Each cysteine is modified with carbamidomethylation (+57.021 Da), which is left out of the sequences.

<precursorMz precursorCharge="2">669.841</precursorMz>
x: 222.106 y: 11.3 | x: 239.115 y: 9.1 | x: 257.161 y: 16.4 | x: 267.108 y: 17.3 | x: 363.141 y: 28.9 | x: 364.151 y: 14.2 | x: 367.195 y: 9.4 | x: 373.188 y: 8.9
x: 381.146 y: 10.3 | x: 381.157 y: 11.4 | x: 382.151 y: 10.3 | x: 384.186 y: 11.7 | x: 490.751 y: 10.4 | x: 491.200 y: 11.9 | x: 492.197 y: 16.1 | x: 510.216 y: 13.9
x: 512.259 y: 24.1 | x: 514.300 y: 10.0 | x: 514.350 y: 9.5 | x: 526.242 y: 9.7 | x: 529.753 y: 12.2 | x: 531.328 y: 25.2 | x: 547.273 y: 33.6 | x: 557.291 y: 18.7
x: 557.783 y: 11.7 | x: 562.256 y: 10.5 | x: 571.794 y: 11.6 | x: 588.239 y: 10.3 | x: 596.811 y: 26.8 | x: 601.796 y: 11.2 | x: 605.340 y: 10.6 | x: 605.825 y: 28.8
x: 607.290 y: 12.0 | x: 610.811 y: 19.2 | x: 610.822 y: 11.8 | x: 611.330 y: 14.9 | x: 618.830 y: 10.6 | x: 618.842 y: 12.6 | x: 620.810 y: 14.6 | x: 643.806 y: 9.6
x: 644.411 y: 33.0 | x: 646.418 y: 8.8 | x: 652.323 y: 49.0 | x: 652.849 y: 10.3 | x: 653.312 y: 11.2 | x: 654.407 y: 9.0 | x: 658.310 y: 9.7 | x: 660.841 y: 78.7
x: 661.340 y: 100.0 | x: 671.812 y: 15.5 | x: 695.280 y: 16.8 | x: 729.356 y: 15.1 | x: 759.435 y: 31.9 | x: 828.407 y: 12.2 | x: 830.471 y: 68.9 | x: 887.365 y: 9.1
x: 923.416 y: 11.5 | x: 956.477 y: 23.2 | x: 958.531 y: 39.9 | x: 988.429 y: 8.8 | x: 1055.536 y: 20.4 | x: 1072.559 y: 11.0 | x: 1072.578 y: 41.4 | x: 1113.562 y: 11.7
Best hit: EHNQADIDKLR
Match confidence: 99%
Calculated monoisotopic mass: 1337.6688 Da | Cleavages seen: 7 of 10 | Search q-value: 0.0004 | Neutral mass: 1337.667 Da | Stretches of unproven order: E1-H2, D8-K9, L10-R11
Fragment annotation: 661.340: parent-NH3^2; 660.841: parent-H2O^2; 830.471: y7; 1072.578: y9; 958.531: y8; 644.411: y5; 759.435: y6; 363.141: b3-H2O; 596.811: y10-NH3^2; 531.328: y4; 1055.536: y9-NH3; 267.108: b2; 695.280: b6; 491.200: b4-H2O; 381.146: b3; 514.300: y4-NH3; 526.242: b9^2; 239.115: a2

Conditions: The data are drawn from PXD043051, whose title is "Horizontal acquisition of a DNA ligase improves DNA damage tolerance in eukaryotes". organism=Adineta vaga. The sample: material: whole animal soluble protein extract. Proteolytic enzyme: trypsin. Run on timsTOF Pro.